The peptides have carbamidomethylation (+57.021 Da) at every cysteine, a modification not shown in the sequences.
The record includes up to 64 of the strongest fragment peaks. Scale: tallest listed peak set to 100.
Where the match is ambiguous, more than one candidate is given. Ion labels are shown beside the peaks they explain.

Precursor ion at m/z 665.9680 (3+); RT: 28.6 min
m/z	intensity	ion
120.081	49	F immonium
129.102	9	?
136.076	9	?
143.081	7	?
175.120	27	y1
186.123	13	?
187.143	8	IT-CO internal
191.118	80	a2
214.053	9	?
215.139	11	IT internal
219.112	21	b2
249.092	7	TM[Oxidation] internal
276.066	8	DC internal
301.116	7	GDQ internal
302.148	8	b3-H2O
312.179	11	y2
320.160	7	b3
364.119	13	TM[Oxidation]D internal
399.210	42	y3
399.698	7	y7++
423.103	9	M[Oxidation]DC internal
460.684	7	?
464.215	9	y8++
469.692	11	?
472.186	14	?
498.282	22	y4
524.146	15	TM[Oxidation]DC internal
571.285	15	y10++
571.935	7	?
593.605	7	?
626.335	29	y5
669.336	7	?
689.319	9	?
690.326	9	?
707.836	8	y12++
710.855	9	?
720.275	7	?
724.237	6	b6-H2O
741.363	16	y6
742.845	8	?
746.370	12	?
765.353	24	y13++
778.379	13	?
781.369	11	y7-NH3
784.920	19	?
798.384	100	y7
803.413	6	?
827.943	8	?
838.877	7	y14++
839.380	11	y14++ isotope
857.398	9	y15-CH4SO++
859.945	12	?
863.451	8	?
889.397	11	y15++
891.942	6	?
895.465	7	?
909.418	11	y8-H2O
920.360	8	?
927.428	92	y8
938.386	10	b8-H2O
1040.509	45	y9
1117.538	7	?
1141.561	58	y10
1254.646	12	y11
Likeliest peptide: AFTM[Oxidation]DCITLEGDQVSHR
Reliability: almost certain
Modifications: oxidation on M4; Precursor mass error: -0.2 ppm; Bond coverage: 15 of 16; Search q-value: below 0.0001; Organism: Homo sapiens; Order not shown by the fragments: A1-F2

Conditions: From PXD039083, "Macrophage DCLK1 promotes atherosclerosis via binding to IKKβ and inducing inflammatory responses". The sample was sourced from Homo sapiens. Recorded for this sample: strain: HEK293T; material: cell lysate immunoprecipitate; genotype: Flag-DCLK1 overexpression; extract: co-immunoprecipitation. Protease used: trypsin. MS instrument: Q Exactive Plus | fragmentation: HCD.